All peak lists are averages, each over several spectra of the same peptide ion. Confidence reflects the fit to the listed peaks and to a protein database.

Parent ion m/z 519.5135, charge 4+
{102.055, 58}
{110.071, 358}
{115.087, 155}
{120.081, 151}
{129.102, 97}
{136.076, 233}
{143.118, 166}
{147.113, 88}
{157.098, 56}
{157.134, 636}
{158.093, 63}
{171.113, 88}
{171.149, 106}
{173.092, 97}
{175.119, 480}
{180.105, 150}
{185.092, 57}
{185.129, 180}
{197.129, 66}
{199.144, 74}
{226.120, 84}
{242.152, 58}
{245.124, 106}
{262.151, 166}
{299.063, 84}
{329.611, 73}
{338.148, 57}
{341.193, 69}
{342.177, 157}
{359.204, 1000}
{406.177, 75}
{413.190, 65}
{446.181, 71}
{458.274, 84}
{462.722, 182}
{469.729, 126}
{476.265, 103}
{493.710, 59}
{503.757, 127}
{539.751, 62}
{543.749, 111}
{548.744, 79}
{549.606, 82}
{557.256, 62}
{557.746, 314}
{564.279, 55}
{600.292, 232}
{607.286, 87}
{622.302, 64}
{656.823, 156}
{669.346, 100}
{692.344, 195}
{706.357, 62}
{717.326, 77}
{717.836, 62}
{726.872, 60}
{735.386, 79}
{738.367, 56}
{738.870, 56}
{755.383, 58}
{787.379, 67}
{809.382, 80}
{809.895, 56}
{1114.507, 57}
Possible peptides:
- AIAEHTDLPQILYNVPSR + a potassium ion in place of a proton (+37.956 Da) (site open) (0.99)
Assignments: 102.055 Imm-E, 110.071 Imm-H, 136.076 Imm-Y, 157.098 internal PS-28, 157.134 a2, 158.093 y1-17, 175.119 y1, 180.105 y3^2+, 185.092 internal PS, 185.129 b2, 197.129 internal VP, 226.120 internal PQ, 242.152 internal QI, 245.124 y2-17, 262.151 y2, 338.148 internal AEH, 341.193 y3-18, 342.177 y3-17, 359.204 y3, 458.274 y4, 493.710 b9^2+, 548.744 b10-18^2+, 557.746 b10^2+, 564.279 y14^3+, 607.286 y15^3+, 692.344 prec^3+, 717.836 y12-18^2+, 726.872 y12^2+, 735.386 y6, 809.382 b14^2+, 809.895 b14^2+ isotope, 1114.507 b10

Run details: Organism(s): Escherichia coli. The data were collected using HCD fragmentation.